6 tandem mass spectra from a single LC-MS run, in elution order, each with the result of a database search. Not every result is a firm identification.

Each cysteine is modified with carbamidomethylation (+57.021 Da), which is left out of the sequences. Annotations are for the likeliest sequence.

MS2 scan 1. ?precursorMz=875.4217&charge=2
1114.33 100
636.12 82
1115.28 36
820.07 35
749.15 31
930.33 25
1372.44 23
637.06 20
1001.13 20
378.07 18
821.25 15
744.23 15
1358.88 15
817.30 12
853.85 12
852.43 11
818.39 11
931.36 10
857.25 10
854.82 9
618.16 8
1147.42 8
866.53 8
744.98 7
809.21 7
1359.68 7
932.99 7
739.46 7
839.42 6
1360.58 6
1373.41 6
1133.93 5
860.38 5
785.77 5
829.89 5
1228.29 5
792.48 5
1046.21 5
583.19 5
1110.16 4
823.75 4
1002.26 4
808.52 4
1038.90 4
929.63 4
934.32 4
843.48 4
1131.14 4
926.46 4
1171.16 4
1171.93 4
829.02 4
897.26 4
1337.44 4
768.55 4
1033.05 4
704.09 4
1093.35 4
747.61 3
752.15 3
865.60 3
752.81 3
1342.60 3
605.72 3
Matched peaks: 378.07 is y3 +PM(ox)D | 636.12 is y7 | 749.15 is y8 +I | 820.07 is y9 +A | 1147.42 is y12 +TII | 744.23 is y15++ +KPD | 704.09 is b6 | 817.30 is b7 +I | 930.33 is b8 +I | 1114.33 is b10 +AI | 1372.44 is b14 | 618.16 is y7-H2O | 637.06 is y7 isotope | 821.25 is y9 isotope | 931.36 is b8 isotope | 1115.28 is b10 isotope | 1373.41 is b14 isotope
Rank 1: DFKPDTIIAIGGGSPM(ox)D, 0.99
Modifications: oxidation on M16
Monoisotopic mass: 1748.8291 Da
Precursor error: -0.1 ppm
Organism: Trichococcus patagoniensis
Precursor neutral mass: 1748.829 Da
Residues the ladder does not order: D1-F2, K3-D5, G11-S14, P15-D17

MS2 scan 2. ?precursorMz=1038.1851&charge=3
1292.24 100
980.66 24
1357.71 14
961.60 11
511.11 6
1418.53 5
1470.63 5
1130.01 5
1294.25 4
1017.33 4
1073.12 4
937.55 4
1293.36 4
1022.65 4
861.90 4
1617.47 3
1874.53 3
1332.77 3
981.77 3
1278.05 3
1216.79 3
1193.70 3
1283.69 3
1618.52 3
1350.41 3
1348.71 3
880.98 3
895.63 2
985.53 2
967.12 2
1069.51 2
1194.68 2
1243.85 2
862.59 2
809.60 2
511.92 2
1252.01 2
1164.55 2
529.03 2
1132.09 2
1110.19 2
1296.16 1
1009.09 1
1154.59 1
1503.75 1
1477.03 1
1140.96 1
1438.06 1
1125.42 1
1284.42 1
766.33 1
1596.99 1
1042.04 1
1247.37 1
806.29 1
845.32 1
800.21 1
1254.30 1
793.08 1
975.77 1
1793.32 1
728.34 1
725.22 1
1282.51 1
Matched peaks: 937.55 is y17++ | 1022.65 is y19++ +GL | 1073.12 is y20++ +T | 1130.01 is y21++ +I | 1292.24 is y24++ +PVE | 861.90 is y24+++ | 1357.71 is y25++ +M | 961.60 is y27+++ +PA | 1470.63 is y28++ +G | 980.66 is y28+++ | 1348.71 is y25-H2O++ | 511.11 is b6-H2O | 511.92 is b6-H2O isotope
Rank 1: TAGPAMPVEITGLNAAPQAGDHFVVFEDEK via the M+1 peak, 0.98
Modifications: none
Monoisotopic mass: 3110.5019 Da
Organism: Trichococcus patagoniensis
Precursor neutral mass: 3111.533 Da (M+1 peak)
Residues the ladder does not order: T1-A2, P4-A5, P7-E9, G12-L13, N14-K30

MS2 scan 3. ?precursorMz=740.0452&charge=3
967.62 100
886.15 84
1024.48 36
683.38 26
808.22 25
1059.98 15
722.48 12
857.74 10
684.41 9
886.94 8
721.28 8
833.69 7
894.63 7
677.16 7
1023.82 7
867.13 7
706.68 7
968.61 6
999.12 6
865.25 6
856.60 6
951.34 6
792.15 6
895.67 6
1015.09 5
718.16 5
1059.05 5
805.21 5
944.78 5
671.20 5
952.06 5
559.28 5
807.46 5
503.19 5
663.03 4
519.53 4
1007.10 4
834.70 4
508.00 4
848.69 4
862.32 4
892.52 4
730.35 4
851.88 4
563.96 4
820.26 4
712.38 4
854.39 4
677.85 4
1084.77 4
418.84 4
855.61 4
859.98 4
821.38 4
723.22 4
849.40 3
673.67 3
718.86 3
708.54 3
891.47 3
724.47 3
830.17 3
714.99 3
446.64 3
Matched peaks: 722.48 is y6 | 808.22 is y13++ | 857.74 is y14++ +V | 886.15 is y15++ +G | 967.62 is y16++ +Y | 1024.48 is y17++ +L | 683.38 is y17+++ | 1059.98 is y18++ +A
Rank 1: VALYGVDFLM(ox)QDKLN(deam)EFAK, 0.50; or VALYGVDFLM(ox)Q(deam)DKLNEFAK, 0.35
Precursor neutral mass: 2217.114 Da

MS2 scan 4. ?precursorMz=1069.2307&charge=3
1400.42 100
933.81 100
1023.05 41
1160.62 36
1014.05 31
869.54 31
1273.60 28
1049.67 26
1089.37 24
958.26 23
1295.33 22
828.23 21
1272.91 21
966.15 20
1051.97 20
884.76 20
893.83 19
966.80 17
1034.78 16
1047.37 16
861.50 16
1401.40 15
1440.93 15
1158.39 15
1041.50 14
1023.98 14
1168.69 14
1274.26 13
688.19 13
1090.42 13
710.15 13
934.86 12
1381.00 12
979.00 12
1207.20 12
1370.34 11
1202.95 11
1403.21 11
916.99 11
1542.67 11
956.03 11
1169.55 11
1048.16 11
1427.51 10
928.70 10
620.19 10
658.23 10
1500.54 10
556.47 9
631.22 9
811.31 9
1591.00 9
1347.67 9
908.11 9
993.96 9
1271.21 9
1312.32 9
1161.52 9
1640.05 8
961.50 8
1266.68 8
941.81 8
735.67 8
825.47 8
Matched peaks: 869.54 is y8 | 1089.37 is y10 +GY | 1160.62 is y11 +A | 631.22 is y18+++ | 1266.68 is y24++ | 1400.42 is y27++ +PAV | 933.81 is y27+++ | 916.99 is b17++ | 966.80 is b18++ +V | 1023.05 is b19++ +L | 1168.69 is b22++ +AGY | 1381.00 is b26++ | 1014.05 is b19-H2O++ | 1049.67 is b20-H2O++ | 1273.60 is y12 or b24++ | 1090.42 is y10 isotope | 1161.52 is y11 isotope
Rank 1: EYIPAVEAGLRDAM(ox)ENGVLAGYPLVDVKAK via the M+1 peak, 0.80; or EYIPAVEAGLRDAM(ox)EN(deam)GVLAGYPLVDVKAK, 0.05
Organism: Trichococcus patagoniensis
Precursor neutral mass: 3204.670 Da (M+1 peak)

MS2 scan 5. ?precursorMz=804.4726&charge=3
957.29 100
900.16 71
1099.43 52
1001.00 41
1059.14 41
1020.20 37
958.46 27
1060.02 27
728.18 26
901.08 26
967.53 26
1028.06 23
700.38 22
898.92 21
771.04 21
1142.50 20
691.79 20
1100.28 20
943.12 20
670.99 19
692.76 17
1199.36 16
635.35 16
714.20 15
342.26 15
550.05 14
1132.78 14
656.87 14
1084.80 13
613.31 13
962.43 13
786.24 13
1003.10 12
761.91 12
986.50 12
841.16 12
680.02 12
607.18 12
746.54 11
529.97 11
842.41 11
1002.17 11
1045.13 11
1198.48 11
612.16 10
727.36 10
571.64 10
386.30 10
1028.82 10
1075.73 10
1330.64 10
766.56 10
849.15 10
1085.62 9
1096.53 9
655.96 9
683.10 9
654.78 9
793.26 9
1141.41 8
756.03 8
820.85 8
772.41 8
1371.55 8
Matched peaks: 714.20 is y6 | 771.04 is y7 +G | 900.16 is y8 +E | 957.29 is y9 +G | 1099.43 is y11 +AA | 550.05 is y11++ | 1198.48 is y12 +V | 635.35 is y13++ +A | 1020.20 is y20++ | 1084.80 is y21++ +E | 612.16 is b5 | 727.36 is b14++ | 756.03 is b15++ +G | 849.15 is b17++ +EG | 1059.14 is b21++ | 691.79 is y14++ or b13++ | 1141.41 is b10 or y22++ | 901.08 is y8 isotope | 958.46 is y9 isotope | 1100.28 is y11 isotope
Rank 1: KLEKIPYGVIAVAAGEGVHALFK via the M+1 peak, 0.99
Modifications: none
Monoisotopic mass: 2409.3784 Da
Organism: Trichococcus patagoniensis
Precursor neutral mass: 2410.396 Da (M+1 peak)
Residues the ladder does not order: K1-L2, K4-I5, P6-I10, V18-L21, F22-K23

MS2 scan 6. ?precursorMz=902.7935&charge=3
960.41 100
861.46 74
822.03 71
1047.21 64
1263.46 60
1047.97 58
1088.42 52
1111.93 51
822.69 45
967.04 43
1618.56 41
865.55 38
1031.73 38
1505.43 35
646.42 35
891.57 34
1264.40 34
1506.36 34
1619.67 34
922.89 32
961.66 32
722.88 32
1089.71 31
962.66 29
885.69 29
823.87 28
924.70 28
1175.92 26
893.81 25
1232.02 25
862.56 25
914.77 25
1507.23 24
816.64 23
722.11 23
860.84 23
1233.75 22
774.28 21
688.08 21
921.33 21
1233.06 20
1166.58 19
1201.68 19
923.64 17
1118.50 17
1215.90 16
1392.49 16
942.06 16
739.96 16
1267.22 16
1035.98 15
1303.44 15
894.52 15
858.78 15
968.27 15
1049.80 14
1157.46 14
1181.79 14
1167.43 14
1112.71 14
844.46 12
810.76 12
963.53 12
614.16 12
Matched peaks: 646.42 is y6 | 774.28 is y7 +Q | 861.46 is y8 +S | 960.41 is y9 +V | 1088.42 is y10 +K | 1201.68 is y11 +L | 722.88 is y13++ +EI | 893.81 is y16++ +NID | 961.66 is y17++ +D(na) | 1047.21 is y19++ +GL | 1111.93 is y20++ +E | 1175.92 is y21++ +Q | 822.03 is y22+++ +N | 614.16 is b5 | 921.33 is b8 +GLD(na) | 1263.46 is b11 +NID | 1392.49 is b12 +E | 1505.43 is b13 +I | 1618.56 is b14 +L | 967.04 is b17++ +KVS | 1181.79 is b21++ | 862.56 is y8 isotope | 1264.40 is b11 isotope | 1506.36 is b13 isotope | 1619.67 is b14 isotope
Rank 1: IENQEGLDNIDEILKVSQGLMVAR with a sodium ion in place of a proton (+21.982 Da) (unlocalised), 0.90
Organism: Trichococcus patagoniensis
Precursor neutral mass: 2705.359 Da

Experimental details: Sample origin: Trichococcus patagoniensis. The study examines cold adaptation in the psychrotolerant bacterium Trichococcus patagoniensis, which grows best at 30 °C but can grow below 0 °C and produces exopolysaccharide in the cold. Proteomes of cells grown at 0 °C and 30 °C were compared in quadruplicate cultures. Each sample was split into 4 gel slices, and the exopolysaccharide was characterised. Cells lysed by French press; 40 µg protein run briefly on SDS gel, Coomassie stained, reduced and carbamidomethylated, cut into 4 slices, in-gel trypsin digestion; nanoLC–LTQ-Orbitrap XL MS/MS. The sample: strain: DSM 18806T; material: cells; treatment: growth at 30 °C; extract: French press lysate, in-gel tryptic digest; fraction: gel slice a. The peptides come from proteins digested with trypsin. Peptide fragmentation: CID. The fragment scans are low resolution (about ±0.5 m/z).